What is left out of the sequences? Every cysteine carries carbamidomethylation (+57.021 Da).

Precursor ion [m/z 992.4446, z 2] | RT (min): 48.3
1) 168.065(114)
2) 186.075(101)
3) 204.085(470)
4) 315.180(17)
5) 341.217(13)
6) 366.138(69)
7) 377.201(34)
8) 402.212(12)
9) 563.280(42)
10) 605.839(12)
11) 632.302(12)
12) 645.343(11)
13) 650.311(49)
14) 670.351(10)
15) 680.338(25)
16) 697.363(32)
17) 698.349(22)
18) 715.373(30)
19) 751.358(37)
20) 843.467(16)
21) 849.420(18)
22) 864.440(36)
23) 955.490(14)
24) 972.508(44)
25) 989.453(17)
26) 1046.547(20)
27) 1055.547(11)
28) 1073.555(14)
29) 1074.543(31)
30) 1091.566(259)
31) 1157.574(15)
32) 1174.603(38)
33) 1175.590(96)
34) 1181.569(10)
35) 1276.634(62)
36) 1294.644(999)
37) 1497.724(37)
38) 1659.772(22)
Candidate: LN[Glycan:HexNAc2Hex3]LTSWKET - 90%
Elemental formula: C83H134N14O41
Backbone bonds with an ion: 7 of 8
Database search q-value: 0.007
Fragment assignments: 377.201: y3, 563.280: y4, 650.311: y5, 751.358: y6, 864.440: y7, 341.217: b3, 715.373: b6, 843.467: b7, 972.508: b8, 632.302: y5-H2O, 697.363: b6-H2O, 698.349: b6-NH3, 955.490: b8-NH3, 168.065: oxonium HexNAc-2H2O, 186.075: oxonium HexNAc-H2O, 204.085: oxonium HexNAc, 366.138: oxonium HexHexNAc, 1091.566: Y0, 1294.644: Y1, 1497.724: Y2, 1659.772: Y3, 315.180: internal-WK, 402.212: internal-SWK

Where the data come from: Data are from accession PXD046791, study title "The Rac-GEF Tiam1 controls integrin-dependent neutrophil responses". The sample derives from Mus musculus. Conditions of this sample: material: neutrophils; treatment: fMLP; bait GST-Rac1-G15A; extract: GST-Rac1-G15A pull-down, high-pH reversed-phase fractions. The digesting enzyme was trypsin. Instrument: Orbitrap Fusion Lumos; fragmentation: HCD.